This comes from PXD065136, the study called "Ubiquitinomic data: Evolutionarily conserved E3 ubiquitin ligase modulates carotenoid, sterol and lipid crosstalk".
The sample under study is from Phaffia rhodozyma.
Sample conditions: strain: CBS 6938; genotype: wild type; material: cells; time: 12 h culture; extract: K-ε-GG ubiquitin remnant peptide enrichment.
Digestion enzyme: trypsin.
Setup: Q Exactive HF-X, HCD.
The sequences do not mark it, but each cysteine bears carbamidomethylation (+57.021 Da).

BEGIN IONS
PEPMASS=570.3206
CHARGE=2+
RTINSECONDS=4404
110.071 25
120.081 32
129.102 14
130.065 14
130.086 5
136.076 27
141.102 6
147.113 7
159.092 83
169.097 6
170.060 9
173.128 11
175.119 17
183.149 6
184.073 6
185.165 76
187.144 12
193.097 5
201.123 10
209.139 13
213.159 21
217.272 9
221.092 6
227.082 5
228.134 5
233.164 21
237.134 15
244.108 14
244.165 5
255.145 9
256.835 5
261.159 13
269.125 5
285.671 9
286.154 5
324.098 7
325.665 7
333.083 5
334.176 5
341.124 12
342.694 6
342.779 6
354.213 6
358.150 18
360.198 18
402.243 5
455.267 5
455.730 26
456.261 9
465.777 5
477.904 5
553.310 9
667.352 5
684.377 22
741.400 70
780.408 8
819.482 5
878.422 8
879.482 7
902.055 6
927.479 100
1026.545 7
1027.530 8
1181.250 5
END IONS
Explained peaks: 175.119 is y1+ +R; 360.198 is y3+ +AN; 285.671 is y5++ +PI; 684.377 is y6+ +N; 342.694 is y6++; 741.400 is y7+ +G; 927.479 is y8+ +W; 1026.545 is y9+ +V; 213.159 is b2+ +LV; 456.261 is b4+ +WG; 667.352 is b6+ +NP; 553.310 is y5-NH3+; 334.176 is y6-NH3++; 455.730 is y8-NH3++; 185.165 is a2+; 244.108 is internal-WG; 269.125 is internal-GNP; 286.154 is internal-VW; 358.150 is internal-WGN; 159.092 is Imm-W
Best match: LVWGNPIANR (99%)
Chemical formula: C52H82N16O13 | Calculated mass: 1138.6247 Da | Intensity explained: 56% | Bonds covered: 8 of 9 | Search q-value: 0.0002 | From protein: Protein transport protein SEC31 (A0A0F7SQD3) | Position in protein: 124-133 | Organism: Phaffia rhodozyma | Precursor neutral mass: 1138.627 Da | Stretches of unproven order: A8-N9